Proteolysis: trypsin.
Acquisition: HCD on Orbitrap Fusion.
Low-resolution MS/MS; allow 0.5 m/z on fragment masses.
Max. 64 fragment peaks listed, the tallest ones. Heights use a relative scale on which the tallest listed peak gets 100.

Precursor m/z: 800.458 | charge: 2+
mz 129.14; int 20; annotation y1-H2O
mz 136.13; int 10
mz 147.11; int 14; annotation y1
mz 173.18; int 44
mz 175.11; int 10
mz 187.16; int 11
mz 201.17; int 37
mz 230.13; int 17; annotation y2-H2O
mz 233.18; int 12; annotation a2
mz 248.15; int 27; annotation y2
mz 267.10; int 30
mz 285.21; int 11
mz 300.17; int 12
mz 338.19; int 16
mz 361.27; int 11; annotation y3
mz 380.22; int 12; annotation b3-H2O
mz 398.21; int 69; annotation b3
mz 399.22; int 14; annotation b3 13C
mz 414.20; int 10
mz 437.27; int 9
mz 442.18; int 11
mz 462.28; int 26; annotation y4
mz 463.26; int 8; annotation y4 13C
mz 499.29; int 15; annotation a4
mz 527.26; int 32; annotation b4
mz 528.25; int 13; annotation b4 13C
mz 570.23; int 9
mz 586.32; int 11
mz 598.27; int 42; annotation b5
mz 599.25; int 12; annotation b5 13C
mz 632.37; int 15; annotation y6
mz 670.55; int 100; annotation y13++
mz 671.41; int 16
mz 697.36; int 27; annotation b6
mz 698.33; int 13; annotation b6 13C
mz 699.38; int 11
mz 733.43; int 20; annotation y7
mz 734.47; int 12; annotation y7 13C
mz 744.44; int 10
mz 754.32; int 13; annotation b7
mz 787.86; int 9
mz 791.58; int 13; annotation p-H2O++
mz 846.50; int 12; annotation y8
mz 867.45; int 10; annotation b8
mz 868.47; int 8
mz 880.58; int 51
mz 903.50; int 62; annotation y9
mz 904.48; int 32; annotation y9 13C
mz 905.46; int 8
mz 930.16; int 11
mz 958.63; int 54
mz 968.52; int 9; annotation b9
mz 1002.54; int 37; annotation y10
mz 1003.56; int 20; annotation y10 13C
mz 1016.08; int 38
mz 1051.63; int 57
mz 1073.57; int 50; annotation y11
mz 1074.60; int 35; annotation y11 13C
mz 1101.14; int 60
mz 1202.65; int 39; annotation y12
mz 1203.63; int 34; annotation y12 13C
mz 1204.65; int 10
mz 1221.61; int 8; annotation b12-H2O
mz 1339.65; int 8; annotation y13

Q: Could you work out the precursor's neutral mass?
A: 1598.901 Da, obtained as 2 × (m/z − 1.00728).

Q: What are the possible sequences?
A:
1) LFHEAVGLTGITLTK | near certain, 99%

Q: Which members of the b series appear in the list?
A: b3, b4, b5, b6, b7, b8 and b9.

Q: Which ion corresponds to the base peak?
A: m/z 670.55, ion y13++, the last 13 residues (HEAVGLTGITLTK), charge 2+.

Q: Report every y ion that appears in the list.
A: y1, y2, y3, y4, y6, y7, y8, y9, y10, y11, y12 and y13.